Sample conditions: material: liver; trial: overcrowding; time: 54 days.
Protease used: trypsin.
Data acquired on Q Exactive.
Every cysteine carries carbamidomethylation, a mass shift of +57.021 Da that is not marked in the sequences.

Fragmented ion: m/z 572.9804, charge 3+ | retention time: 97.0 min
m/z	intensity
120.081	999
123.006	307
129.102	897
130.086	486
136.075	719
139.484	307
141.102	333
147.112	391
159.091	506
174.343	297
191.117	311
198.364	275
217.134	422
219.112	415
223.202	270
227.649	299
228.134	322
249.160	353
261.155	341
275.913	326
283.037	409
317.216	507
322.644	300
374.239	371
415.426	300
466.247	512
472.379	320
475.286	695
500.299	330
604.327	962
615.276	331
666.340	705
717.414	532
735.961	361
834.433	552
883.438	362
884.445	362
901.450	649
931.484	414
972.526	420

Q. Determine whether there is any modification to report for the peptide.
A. Negative.

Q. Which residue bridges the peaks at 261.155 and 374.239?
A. The spacing comes out at 113.084. That corresponds to leucine or isoleucine (L/I), residue mass 113.084.

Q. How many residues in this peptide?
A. 16 residues.

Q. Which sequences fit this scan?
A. GAVREPFGSVLETLNK, probability 99%

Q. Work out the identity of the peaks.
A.
147.112  y1
261.155  y2
374.239  y3
475.286  y4
604.327  y5
717.414  y6
228.134  b3
901.450  b9
129.102  y1-H2O
130.086  y1-NH3
883.438  b9-H2O
120.081  Imm-F
884.445  b9-H2O isotope